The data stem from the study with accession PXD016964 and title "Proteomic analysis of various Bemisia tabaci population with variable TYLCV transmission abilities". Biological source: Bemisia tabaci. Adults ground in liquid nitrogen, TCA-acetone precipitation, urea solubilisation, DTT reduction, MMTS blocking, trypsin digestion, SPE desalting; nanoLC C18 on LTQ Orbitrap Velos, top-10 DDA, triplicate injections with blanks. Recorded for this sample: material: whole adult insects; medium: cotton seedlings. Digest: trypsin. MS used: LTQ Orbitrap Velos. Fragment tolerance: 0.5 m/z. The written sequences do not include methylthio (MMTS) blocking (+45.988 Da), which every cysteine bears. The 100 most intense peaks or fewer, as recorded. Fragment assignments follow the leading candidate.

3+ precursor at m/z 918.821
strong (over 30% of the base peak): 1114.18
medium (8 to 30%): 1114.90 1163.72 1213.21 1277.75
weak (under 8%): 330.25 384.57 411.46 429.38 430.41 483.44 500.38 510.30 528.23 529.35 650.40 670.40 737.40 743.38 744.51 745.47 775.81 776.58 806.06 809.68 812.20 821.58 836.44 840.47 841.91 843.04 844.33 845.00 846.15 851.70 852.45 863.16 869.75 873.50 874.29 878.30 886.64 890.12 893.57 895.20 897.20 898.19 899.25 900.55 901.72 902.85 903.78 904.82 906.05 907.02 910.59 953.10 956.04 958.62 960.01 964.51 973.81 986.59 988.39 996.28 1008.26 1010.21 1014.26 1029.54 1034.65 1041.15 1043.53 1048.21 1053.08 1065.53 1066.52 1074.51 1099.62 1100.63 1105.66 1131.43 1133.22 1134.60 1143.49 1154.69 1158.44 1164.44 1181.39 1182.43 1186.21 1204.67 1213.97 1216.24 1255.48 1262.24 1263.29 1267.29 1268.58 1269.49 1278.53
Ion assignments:
  958.62 y18^2
  1114.18 y21^2
  743.38 y21^3
  1163.72 y22^2
  1213.21 y23^2
  1277.75 y24^2
  852.45 y24^3
  429.38 b4
  528.23 b5
  430.41 b4 M+1
  529.35 b5 M+1
ID: SLEVVPDVIDSLPKEPAEVSYPSGVK 0.90
Monoisotopic mass: 2753.4375 Da
Matched intensity: 61%
Backbone bonds with an ion: 5 of 25
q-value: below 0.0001
Observed mass: 2753.441 Da